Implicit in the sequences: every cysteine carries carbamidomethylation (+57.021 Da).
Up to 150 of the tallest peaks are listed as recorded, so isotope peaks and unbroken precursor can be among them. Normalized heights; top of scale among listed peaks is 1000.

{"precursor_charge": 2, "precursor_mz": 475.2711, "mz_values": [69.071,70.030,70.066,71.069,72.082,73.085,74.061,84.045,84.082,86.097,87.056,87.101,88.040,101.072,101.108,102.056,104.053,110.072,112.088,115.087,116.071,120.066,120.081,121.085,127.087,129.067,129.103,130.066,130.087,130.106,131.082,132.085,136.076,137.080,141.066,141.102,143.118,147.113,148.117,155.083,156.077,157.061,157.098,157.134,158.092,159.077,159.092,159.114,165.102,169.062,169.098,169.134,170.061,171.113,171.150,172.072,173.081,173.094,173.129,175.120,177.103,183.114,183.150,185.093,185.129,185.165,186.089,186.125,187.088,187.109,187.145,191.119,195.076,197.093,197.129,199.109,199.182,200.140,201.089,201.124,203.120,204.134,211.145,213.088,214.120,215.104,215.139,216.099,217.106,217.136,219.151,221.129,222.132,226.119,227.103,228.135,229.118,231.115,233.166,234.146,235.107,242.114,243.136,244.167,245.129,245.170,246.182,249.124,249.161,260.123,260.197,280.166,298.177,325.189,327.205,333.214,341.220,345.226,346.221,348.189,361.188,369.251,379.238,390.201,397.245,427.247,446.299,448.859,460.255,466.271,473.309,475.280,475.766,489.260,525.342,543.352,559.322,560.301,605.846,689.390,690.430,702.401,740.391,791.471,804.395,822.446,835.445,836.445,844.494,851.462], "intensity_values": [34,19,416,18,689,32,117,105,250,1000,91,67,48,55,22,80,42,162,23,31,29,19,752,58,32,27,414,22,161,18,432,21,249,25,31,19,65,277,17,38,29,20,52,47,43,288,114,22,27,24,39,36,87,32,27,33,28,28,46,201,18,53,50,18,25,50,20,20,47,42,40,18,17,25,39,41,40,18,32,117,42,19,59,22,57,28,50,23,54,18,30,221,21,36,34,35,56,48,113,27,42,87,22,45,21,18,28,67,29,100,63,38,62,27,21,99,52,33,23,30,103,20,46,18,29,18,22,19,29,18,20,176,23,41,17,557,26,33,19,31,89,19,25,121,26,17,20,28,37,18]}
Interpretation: SATFPLSVK
Certainty: firm, 99%
Mods: none
Elemental formula: C44H72N10O13
Calculated monoisotopic mass: 948.5280 Da
Error: -0.4 ppm
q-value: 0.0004
Source protein: ATP-dependent RNA helicase DHH1 (SMACR_06365, A0A8S8ZH69)
Residues the ladder does not order: S1-A2
Ion assignments: 70.07 [P immonium], 71.07 [P immonium iso1], 72.08 [V immonium], 73.09 [V immonium iso1], 74.06 [T immonium], 84.08 [K-17 immonium], 86.10 [L/I immonium], 87.10 [L/I immonium iso1], 101.11 [K immonium], 120.08 [F immonium], 121.09 [F immonium iso1], 129.10 [y1-18], 130.09 [y1-17], 130.11 [y1-18 iso1], 131.08 [a2], 132.09 [a2 iso1], 141.07 [b2-18], 147.11 [y1], 148.12 [y1 iso1], 155.08 [AT-18 internal], 159.08 [b2], 159.11 [SV-28 internal], 169.10 [SV-18 internal], 173.09 [AT internal], 173.13 [LS-28 internal], 183.11 [LS-18 internal], 183.15 [PL-28 internal], 187.11 [SV internal], 201.12 [LS internal], 211.15 [PL internal], 215.14 [y4-17^2], 217.14 [FP-28 internal], 221.13 [TF-28 internal], 222.13 [TF-28 internal iso1], 231.12 [TF-18 internal], 242.11 [b3-18], 245.13 [FP internal], 246.18 [y2], 249.12 [TF internal], 260.12 [b3], 280.17 [PLS-18 internal], 298.18 [PLS internal], 333.21 [y3], 397.25 [PLSV internal], 446.30 [y4], 466.27 [precursor-18^2], 525.34 [y5-18], 543.35 [y5], 791.47 [y7], 844.49 [y8-18]

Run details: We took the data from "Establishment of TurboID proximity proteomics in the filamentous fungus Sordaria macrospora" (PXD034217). Taxonomy: Sordaria macrospora. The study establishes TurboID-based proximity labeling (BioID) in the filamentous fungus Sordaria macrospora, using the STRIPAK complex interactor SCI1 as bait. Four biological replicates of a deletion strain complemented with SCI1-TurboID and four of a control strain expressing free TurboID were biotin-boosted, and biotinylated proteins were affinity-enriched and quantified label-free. Sample conditions: material: mycelium; medium: Sordaria Westergaard's medium with 50 nM biotin and 40 mg/L arginine; time: 4 days growth; treatment: biotin boost 10 µM, 30 min; extract: biotin affinity purification (Strep-Tactin). Digestion protease: trypsin. MS/MS acquired on Q Exactive HF. The software merged each recognised isotope cluster into one peak at charge 1.